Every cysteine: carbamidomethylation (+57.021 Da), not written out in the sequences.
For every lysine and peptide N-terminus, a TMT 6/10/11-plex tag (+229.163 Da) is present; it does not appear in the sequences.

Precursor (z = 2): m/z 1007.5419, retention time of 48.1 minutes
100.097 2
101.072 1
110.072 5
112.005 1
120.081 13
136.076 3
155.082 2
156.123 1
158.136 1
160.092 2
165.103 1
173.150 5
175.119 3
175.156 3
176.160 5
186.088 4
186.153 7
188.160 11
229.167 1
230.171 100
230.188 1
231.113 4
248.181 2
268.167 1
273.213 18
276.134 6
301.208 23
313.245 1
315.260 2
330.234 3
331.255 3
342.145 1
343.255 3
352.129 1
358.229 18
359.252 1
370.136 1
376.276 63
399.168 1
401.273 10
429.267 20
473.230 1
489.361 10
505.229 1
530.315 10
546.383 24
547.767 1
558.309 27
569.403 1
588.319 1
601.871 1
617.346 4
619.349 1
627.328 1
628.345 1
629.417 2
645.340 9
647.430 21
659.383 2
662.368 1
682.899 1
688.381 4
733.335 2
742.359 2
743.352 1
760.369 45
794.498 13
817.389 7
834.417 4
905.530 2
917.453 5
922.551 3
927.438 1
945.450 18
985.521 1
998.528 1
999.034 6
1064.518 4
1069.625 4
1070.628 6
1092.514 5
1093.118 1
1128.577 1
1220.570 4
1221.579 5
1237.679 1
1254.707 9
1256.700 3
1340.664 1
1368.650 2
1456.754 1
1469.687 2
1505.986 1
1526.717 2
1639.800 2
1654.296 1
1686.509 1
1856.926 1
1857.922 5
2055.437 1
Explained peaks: 376.276 = y1 +K, 489.361 = y2 +I, 546.383 = y3 +G, 647.430 = y4 +T, 794.498 = y5 +F, 922.551 = y6 +Q, 1069.625 = y7 +F, 1254.707 = y9 +GQ, 1456.754 = y11 +SD, 301.208 = b1 +A, 358.229 = b2 +G, 429.267 = b3 +A, 558.309 = b4 +E, 645.340 = b5 +S, 760.369 = b6 +D, 817.389 = b7 +G, 945.450 = b8 +Q, 1092.514 = b9 +F, 1220.570 = b10 +Q, 359.252 = y1-NH3, 629.417 = y4-H2O, 905.530 = y6-NH3, 1237.679 = y9-NH3, 619.349 = y9-NH3 2+, 627.328 = b5-H2O, 742.359 = b6-H2O, 927.438 = b8-H2O, 273.213 = a1, 330.234 = a2, 401.273 = a3, 530.315 = a4, 617.346 = a5, 917.453 = a8, 1064.518 = a9, 998.528 = precursor-H2O 2+, 186.088 = internal-GQ, 276.134 = internal-QF, 101.072 = imm(Q), 120.081 = imm(F), 230.171 = tag ion, 1221.579 = b10 13C
Sequence: AGAESDGQFQFTGIK
Reliability: high
Lower-ranked matches: -
Monoisotopic mass: 2013.0573 Da | Share of listed intensity explained: 79% | Backbone bonds with an ion: 14 of 14 | Protein: ATP synthase F(0) complex subunit k, mitochondrial (Atp5mk, Q78IK2) | Residues: 2-16 | Protein's organism: Mus musculus | Precursor neutral mass: 2013.069 Da | Order taken from the database: none

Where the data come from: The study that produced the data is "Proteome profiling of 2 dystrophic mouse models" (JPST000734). Sample organism: Mus musculus. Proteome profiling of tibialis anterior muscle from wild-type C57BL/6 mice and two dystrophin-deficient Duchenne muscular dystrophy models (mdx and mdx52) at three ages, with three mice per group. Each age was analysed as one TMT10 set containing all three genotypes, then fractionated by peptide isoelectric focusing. Sample conditions: strain: C57BL/6 background; material: tibialis anterior muscle; health: mixed: healthy and Duchenne muscular dystrophy models; time: 16 weeks of age; multiplexed genotypes: wild type, mdx, mdx52 (3 mice each); fraction: IEF fraction 44. Enzymatic digestion was performed using trypsin. Spectra were acquired by HCD fragmentation; the instrument was Q Exactive.